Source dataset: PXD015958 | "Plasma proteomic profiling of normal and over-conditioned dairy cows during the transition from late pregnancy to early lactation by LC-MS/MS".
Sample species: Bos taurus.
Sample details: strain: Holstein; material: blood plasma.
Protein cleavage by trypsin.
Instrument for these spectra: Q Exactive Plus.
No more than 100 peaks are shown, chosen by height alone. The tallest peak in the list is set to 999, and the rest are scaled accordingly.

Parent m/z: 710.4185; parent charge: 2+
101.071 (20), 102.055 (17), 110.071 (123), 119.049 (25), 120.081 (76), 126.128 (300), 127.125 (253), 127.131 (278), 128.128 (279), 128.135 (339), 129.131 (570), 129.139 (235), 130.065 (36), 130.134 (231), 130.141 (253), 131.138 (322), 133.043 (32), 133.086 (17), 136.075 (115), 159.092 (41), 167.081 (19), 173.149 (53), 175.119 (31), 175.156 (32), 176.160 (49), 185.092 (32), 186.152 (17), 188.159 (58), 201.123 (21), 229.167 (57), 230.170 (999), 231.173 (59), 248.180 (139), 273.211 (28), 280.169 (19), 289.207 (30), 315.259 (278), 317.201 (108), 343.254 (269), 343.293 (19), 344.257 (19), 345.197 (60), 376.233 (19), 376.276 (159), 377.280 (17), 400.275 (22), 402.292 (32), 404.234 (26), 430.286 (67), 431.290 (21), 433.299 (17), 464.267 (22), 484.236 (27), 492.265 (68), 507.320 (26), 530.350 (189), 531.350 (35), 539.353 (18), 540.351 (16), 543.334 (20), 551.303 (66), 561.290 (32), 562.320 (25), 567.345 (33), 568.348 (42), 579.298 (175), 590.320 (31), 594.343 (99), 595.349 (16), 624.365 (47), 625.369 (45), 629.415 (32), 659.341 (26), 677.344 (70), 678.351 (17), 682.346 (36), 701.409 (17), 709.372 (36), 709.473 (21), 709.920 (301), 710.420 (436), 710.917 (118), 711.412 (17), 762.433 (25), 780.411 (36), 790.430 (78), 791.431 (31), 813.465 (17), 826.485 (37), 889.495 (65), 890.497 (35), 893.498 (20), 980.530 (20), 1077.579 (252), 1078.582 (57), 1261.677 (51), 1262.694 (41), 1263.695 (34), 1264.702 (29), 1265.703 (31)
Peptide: (+229.16)-IPSLADSMK(+229.16) (near certain)
Chemical formula: C57[13C]8H112N12[15N]2O18S; Monoisotopic mass: 1418.8209 Da; Explained intensity: 65%; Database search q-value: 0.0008; From protein: Complement C3 (LOC528040, E1B805); Position in protein: 1159-1167; Species: Bos taurus; Precursor neutral mass: 1418.822 Da; Order not shown by the fragments: A5-D6
Peak assignments: 376.276 -> y1; 507.320 -> y2; 594.343 -> y3; 780.411 -> y5; 893.498 -> y6; 980.530 -> y7; 1077.579 -> y8; 343.254 -> b1; 826.485 -> b6; 315.259 -> a1; 701.409 -> precursor-H2O++; 710.420 -> precursor++; 484.236 -> int PSLAD; 230.170 -> cleaved tag; 126.128 -> reporter; 127.125 -> reporter; 127.131 -> reporter; 128.128 -> reporter; 128.135 -> reporter; 129.131 -> reporter; 129.139 -> reporter; 130.134 -> reporter; 130.141 -> reporter; 131.138 -> reporter; 231.173 -> cleaved tag isotope; 344.257 -> b1 isotope; 377.280 -> y1 isotope; 595.349 -> y3 isotope; 710.917 -> precursor++ isotope; 711.412 -> precursor++ 2nd isotope; 1078.582 -> y8 isotope
Probable co-eluting peptide: (+229.16)-SSWSLVPGK(+229.16) (2+), giving 404.234 -> b2; 433.299 -> y2; 530.350 -> y3; 629.415 -> y4; 677.344 -> b4; 790.430 -> b5; 889.495 -> b6